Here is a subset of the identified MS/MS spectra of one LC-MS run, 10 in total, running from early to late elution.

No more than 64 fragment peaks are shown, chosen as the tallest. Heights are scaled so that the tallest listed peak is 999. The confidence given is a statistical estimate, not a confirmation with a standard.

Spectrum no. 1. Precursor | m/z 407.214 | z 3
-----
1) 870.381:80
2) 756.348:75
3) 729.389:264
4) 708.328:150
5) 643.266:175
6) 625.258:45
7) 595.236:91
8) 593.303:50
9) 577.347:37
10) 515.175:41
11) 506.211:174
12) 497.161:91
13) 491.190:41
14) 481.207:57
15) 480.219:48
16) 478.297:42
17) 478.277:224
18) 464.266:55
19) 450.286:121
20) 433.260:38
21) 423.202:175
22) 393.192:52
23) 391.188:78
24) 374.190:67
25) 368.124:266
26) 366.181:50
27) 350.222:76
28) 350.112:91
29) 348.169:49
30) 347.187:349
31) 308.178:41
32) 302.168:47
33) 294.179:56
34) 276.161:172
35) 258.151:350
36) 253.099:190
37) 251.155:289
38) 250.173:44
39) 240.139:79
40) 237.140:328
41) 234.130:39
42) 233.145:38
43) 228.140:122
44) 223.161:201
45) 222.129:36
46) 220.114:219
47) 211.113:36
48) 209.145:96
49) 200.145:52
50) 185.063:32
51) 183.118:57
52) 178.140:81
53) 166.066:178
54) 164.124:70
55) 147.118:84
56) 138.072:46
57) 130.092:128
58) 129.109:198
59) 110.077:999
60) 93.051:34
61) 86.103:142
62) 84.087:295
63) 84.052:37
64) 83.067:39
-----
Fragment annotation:
ion	m/z
y2 +EK	276.161
y3 +D	391.188
y4 +D	506.211
y5 +H	643.266
y6 +L	756.348
y7 +N	870.381
b3 +VHL	350.222
b4 +N	464.266
b5 +L	577.347
y5-18	625.258
Sequence: VHLNLHDDEK (0.90)
Backbone bonds with an ion: 6 of 9 | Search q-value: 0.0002 | Order not shown by the fragments: V1-L3, E9-K10

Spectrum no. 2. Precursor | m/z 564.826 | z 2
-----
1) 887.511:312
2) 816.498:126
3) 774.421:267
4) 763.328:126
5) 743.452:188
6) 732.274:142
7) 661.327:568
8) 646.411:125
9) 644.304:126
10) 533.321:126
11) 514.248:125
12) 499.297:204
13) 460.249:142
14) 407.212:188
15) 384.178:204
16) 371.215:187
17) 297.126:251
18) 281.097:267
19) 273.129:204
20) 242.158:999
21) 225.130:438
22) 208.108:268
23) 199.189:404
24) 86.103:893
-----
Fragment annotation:
ion	m/z
y4	460.249
y6 +SN	661.327
y7 +I	774.421
y8 +I	887.511
y6-17	644.304
Sequence: IQIISNAQNK (0.90)
Backbone bonds with an ion: 4 of 9 | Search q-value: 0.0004 | Order not shown by the fragments: I1-Q2, S5-N6, A7-K10

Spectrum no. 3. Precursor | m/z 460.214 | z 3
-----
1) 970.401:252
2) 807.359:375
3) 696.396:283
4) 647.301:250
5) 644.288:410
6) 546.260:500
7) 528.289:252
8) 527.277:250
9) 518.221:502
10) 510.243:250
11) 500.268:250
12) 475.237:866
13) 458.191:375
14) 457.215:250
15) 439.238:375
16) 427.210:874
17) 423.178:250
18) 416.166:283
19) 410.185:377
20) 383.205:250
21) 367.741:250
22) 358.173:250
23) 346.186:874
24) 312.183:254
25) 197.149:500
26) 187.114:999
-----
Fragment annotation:
ion	m/z
y3 +GNR	346.186
y5 +AE	546.260
y6 +T	647.301
y8 +YC(cam)	970.401
y4-18	457.215
y4-17	458.191
int(PPY)	358.173
Sequence: DVPPYC(cam)TAEGNR (0.90)
Backbone bonds with an ion: 4 of 11 | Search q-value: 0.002 | Order not shown by the fragments: D1-P4, Y5-C6, A8-E9, G10-R12

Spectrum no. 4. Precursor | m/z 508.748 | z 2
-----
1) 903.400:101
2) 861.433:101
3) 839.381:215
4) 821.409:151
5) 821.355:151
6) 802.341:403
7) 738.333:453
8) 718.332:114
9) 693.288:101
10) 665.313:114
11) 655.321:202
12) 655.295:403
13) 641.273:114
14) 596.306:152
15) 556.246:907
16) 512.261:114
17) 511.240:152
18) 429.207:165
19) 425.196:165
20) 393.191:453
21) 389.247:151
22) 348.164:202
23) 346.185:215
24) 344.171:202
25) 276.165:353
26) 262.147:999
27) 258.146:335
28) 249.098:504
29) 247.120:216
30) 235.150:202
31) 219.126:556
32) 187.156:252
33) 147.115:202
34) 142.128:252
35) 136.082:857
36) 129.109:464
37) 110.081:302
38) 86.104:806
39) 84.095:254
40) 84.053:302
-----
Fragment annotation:
ion	m/z
y1 +K	147.115
y4 +YMD	556.246
y5 +V	655.321
y6 +M(ox)	802.341
y7 +T	903.400
b3-18	344.171
Sequence: LTM(ox)VYMDK (0.90)
Backbone bonds with an ion: 5 of 7 | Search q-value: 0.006 | Order not shown by the fragments: Y5-D7

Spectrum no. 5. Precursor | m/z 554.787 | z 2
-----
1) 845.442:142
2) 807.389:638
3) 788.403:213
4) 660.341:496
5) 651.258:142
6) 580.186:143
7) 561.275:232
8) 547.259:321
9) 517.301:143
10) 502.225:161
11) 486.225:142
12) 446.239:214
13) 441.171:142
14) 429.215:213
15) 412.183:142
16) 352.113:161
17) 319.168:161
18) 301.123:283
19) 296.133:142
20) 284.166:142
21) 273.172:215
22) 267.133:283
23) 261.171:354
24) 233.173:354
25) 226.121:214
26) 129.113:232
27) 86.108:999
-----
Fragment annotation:
ion	m/z
y4	446.239
y6 +VD	660.341
y7 +F	807.389
y4-17	429.215
b3-18	284.166
Sequence: STLFVDNANK (0.90)
Backbone bonds with an ion: 3 of 9 | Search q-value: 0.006 | Order not shown by the fragments: S1-L3, V5-D6, N7-K10

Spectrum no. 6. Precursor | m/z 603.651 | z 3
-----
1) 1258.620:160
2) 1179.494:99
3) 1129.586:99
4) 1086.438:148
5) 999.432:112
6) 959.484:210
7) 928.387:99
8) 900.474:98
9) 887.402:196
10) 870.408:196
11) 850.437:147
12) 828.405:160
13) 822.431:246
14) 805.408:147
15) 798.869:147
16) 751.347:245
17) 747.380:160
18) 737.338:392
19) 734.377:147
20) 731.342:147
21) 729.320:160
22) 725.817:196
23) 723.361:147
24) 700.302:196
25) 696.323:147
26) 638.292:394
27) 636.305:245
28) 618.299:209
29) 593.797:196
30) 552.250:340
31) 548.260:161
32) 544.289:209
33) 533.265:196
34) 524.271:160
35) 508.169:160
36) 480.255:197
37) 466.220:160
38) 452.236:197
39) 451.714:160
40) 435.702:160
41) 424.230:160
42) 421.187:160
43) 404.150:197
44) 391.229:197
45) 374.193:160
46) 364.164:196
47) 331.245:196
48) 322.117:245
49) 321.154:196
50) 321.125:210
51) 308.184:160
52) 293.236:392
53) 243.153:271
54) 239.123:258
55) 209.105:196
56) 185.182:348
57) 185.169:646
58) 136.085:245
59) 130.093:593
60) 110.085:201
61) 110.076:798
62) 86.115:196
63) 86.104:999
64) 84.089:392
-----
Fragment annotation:
ion	m/z
y7	822.431
y8 +H	959.484
y8(2+)	480.255
y10 +GL	1129.586
y11 +E	1258.620
b7	737.338
b8 +L	850.437
b11(2+) +HAQ	593.797
y6-17	734.377
y7-17	805.408
b13-17(2+)	731.342
Sequence: VLSNHEGLHAQEYAIK (0.90)
Backbone bonds with an ion: 6 of 15 | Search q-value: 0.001 | Order not shown by the fragments: V1-H5, A10-Q11, E12-K16

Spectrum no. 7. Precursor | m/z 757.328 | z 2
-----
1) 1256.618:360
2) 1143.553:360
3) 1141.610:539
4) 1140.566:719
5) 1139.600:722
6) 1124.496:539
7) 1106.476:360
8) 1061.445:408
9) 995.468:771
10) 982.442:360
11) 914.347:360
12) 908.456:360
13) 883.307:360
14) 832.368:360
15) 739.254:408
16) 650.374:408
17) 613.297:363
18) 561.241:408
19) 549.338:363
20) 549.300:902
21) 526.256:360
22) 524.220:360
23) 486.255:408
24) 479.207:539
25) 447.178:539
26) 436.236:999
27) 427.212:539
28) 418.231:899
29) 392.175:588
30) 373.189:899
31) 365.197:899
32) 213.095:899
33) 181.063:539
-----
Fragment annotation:
ion	m/z
y5	549.300
y8 +EET	908.456
y9 +S	995.468
y10 +E	1124.496
Sequence: GANM(ox)ESEETIASMK (0.90)
Backbone bonds with an ion: 4 of 13 | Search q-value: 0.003 | Order not shown by the fragments: G1-M4, E7-T9, I10-K14

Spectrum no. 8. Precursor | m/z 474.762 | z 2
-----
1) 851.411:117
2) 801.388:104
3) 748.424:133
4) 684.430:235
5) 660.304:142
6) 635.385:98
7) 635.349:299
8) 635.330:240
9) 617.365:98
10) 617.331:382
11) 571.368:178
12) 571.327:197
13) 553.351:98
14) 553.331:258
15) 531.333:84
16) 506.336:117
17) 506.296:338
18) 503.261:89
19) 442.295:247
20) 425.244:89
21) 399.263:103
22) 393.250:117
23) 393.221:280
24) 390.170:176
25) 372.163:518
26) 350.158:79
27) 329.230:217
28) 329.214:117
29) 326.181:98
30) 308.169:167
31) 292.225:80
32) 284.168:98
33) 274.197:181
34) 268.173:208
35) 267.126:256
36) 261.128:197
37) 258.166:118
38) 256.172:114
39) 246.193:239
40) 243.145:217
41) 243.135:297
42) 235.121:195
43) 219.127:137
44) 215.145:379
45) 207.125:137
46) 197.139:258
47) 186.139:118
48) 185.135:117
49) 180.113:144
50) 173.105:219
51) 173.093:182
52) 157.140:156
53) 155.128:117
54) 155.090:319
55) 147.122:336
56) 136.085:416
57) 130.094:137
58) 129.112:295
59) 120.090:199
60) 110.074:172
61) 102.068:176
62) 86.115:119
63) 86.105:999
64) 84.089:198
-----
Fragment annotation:
ion	m/z
y3 +M(ox)VK	393.221
y4 +I	506.296
y5 +E	635.349
y6 +I	748.424
y5-18	617.331
y6-64	684.430
a2	173.093
Sequence: EAIEIM(ox)VK (0.90)
Backbone bonds with an ion: 4 of 7 | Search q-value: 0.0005 | Order not shown by the fragments: E1-A2, M6-K8

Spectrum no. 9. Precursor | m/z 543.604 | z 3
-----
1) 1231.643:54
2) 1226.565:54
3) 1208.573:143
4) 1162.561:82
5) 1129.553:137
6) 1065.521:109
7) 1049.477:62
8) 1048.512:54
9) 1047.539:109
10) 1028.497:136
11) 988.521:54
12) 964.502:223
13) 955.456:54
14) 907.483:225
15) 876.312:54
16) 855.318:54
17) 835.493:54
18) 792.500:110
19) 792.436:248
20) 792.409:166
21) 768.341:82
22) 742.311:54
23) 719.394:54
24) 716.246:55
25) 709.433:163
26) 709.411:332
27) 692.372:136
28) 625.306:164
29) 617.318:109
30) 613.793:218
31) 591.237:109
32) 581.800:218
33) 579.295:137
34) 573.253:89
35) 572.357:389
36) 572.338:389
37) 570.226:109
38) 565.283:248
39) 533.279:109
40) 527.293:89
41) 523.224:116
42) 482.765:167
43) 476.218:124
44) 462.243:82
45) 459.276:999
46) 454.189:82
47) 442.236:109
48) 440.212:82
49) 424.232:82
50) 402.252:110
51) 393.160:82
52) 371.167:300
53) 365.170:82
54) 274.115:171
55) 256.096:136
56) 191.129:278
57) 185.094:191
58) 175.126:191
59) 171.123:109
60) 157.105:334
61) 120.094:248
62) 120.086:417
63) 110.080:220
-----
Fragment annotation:
ion	m/z
y3 +NLR	402.252
y4 +G	459.276
y5 +I	572.357
y6 +H	709.411
y9 +GDM(ox)	1028.497
y10 +T	1129.553
y10(2+)	565.283
y11(2+) +P	613.793
y4-17	442.236
y6-17	692.372
y8-64	907.483
y9-64	964.502
y10-64(2+)	533.279
y11-18	1208.573
Sequence: FAPSPTGDM(ox)HIGNLR (0.99)
Backbone bonds with an ion: 7 of 14 | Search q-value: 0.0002 | Order not shown by the fragments: F1-S4, G7-M9, N13-R15

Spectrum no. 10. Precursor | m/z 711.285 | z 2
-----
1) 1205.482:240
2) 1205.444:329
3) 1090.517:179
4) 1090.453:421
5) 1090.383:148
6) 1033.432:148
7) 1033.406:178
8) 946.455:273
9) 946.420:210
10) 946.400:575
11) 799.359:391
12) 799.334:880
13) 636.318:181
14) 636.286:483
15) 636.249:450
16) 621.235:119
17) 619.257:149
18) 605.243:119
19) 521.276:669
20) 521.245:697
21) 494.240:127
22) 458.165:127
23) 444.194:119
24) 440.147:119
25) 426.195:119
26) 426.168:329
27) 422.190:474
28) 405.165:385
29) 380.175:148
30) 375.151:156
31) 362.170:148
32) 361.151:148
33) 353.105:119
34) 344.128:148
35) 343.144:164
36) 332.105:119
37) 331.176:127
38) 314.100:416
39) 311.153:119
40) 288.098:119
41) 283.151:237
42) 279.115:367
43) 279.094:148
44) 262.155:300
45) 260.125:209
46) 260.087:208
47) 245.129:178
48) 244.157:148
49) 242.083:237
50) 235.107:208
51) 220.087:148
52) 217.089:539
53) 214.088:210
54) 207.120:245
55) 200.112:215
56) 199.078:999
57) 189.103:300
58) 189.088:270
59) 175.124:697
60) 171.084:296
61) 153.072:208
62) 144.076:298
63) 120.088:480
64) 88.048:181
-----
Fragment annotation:
ion	m/z
y4	521.245
y6 +YD	799.334
y7 +F	946.400
y8 +S	1033.432
y9 +G	1090.453
y10 +D	1205.482
b3 +DTD	332.105
b3-18	314.100
a2	189.088
int(DGS)	260.087
Sequence: DTDGSFYDVC(cam)SR (0.99)
Backbone bonds with an ion: 6 of 11 | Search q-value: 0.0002 | Order not shown by the fragments: D1-T2, Y7-D8, V9-R12

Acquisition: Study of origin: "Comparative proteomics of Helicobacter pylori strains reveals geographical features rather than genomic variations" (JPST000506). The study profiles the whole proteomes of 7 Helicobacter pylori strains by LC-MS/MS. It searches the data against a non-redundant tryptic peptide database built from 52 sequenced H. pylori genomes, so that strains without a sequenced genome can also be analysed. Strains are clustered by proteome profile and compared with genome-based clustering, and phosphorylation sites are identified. Digestion protease: trypsin.